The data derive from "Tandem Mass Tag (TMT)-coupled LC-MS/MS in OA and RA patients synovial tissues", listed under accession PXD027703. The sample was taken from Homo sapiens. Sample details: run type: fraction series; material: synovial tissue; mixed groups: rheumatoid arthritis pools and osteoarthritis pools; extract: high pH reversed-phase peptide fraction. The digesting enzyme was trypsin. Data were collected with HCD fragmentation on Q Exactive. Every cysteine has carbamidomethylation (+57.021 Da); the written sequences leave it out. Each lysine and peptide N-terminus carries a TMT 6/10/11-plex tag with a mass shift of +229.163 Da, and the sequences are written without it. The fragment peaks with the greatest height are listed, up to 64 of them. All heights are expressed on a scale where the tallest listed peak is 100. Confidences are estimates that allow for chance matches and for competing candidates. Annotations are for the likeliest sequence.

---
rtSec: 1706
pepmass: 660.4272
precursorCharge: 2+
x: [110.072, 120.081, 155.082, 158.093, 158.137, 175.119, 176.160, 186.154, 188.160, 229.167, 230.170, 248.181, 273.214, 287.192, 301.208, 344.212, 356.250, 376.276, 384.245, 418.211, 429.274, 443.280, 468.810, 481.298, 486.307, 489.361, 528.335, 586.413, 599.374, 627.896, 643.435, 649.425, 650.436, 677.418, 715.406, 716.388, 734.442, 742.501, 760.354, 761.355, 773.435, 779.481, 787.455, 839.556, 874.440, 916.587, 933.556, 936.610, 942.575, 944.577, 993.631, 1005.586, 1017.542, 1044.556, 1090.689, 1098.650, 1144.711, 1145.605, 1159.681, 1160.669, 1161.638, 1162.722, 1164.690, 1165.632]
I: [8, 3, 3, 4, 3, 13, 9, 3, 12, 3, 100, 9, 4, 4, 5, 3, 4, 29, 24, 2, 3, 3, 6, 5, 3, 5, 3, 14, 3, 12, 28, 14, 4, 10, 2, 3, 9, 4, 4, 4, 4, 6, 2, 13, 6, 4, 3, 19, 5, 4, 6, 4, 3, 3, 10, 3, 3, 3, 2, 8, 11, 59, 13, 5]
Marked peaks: y1 +K (376.276) | y2 +I (489.361) | y3 +P (586.413) | y4 +G (643.435) | y5 +V (742.501) | y6 +P (839.556) | y7 +P (936.610) | y7^2 (468.810) | y8 +G (993.631) | b2 +PG (384.245) | b3 +P (481.298) | b5 +PV (677.418) | b6 +G (734.442) | b8 +PI (944.577) | a2 (356.250) | a5 (649.425) | a8 (916.587) | cleaved tag (230.170)
Proposed peptide: PGPPVGPIK
Assignment confidence: 99%
Calculated monoisotopic mass: 1318.8379 Da
Error: +1.5 ppm
Matched intensity: 51%
Bond coverage: 8 of 8
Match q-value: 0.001
Organism: Homo sapiens
Neutral mass: 1318.840 Da
Residues whose order the peaks leave open: none